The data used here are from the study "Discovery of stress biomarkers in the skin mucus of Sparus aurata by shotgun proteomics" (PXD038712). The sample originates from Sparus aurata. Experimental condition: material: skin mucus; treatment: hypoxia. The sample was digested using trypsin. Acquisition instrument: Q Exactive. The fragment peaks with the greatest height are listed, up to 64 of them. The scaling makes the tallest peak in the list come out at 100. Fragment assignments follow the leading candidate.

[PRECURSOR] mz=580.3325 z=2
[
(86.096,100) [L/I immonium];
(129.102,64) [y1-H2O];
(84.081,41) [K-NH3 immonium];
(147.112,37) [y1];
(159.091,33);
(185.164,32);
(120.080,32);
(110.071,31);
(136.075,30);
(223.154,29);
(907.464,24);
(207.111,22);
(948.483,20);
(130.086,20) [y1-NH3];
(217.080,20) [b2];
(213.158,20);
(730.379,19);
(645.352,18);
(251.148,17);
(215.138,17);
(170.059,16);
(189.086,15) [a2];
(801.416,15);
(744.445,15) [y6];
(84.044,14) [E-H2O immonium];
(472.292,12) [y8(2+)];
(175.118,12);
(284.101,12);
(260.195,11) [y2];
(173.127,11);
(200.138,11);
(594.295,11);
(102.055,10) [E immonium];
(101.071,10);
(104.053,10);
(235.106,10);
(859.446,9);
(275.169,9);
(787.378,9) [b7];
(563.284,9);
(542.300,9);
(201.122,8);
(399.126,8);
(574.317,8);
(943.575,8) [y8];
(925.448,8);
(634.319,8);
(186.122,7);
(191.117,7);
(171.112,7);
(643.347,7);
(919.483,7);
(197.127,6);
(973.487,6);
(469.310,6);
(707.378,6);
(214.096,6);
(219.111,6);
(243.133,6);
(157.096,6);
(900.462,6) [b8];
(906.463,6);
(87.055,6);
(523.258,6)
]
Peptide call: SEAKLEEILK (near certain)
Modifications: none; Calculated mass: 1158.6496 Da; Error: +0.7 ppm; Matched intensity: 37%; Bonds covered: 5 of 9; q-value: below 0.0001; Neutral mass: 1158.650 Da